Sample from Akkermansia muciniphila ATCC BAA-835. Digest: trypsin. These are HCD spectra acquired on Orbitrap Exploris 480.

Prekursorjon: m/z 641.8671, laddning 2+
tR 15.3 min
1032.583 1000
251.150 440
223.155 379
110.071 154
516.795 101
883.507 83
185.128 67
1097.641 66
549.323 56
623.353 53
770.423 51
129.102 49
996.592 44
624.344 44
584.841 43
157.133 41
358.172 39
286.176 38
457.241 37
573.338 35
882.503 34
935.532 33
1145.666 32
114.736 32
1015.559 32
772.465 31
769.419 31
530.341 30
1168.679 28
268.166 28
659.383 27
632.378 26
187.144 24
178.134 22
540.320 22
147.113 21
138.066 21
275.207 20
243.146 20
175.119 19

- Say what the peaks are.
  175.12 y1 +R; 530.34 y4 +KVQ; 659.38 y5 +E; 772.47 y6 +I; 935.53 y7 +Y; 1032.58 y8 +P; 516.80 y8^2; 1145.67 y9 +L; 573.34 y9^2; 251.15 b2 +HL; 624.34 b5 +PYI; 1015.56 y8-17; 223.16 a2; 110.07 immonium H

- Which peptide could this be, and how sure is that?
  - HLPYIEKVQR (99%)